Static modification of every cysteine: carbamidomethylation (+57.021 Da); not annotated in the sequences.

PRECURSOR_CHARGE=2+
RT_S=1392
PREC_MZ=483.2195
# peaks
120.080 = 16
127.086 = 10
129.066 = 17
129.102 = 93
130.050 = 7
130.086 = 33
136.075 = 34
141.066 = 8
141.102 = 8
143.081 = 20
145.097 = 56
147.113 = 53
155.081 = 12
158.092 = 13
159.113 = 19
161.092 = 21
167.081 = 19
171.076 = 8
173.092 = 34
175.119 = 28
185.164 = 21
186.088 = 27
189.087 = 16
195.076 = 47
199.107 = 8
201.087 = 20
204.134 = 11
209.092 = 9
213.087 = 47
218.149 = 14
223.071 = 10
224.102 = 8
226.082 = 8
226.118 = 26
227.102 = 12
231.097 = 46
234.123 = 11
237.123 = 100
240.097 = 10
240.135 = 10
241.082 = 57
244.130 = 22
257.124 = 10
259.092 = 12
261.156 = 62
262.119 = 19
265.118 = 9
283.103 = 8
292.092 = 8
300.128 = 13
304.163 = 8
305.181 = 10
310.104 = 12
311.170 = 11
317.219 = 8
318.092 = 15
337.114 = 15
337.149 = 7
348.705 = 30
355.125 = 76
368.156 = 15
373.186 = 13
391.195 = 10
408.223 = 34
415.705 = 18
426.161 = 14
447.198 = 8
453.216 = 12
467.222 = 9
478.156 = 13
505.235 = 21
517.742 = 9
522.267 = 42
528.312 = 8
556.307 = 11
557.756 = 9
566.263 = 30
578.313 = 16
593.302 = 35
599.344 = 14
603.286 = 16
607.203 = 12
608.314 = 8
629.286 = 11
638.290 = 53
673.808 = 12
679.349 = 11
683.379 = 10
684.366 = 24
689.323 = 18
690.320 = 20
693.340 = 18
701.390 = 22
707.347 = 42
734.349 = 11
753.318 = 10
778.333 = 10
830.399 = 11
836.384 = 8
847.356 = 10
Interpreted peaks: 147.113 is y1 +K, 261.156 is y2 +N, 408.223 is y3 +F, 522.267 is y4 +N, 593.302 is y5 +A, 707.347 is y6 +N, 836.384 is y7 +E, 259.092 is b2 +EE, 129.102 is y1-H2O, 130.086 is y1-NH3, 244.130 is y2-NH3, 391.195 is y3-NH3, 505.235 is y4-NH3, 690.320 is y6-NH3, 241.082 is b2-H2O, 355.125 is b3-H2O, 426.161 is b4-H2O, 231.097 is a2, 300.128 is internal-NAN, 447.198 is internal-NANF, 120.080 is F immonium
Top candidate: EENANFNK
Certainty: 0.99
PTMs: none | Elemental formula: C40H60N12O16 | Precursor mass error: -0.6 ppm | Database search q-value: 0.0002 | Protein: C-X-C chemokine receptor type 4 (CXCR4, P61073) | Residues: 31-38 | Organism: Homo sapiens | Observed mass: 964.424 Da

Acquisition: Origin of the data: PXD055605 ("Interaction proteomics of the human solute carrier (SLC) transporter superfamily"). The sample was sourced from Homo sapiens. Conditions of this sample: strain: HEK 293 Jump In T-REx; material: cells; genotype: overexpression of strep-HA-tagged SLC15A3; treatment: doxycycline induction; dose: 1 µg/mL doxycycline; time: 24 h induction; medium: high-glucose DMEM with 10% FBS; extract: StrepTactin affinity purification. Peptides were produced with trypsin as the protease. Tandem mass spectra were obtained on Q Exactive by means of HCD fragmentation.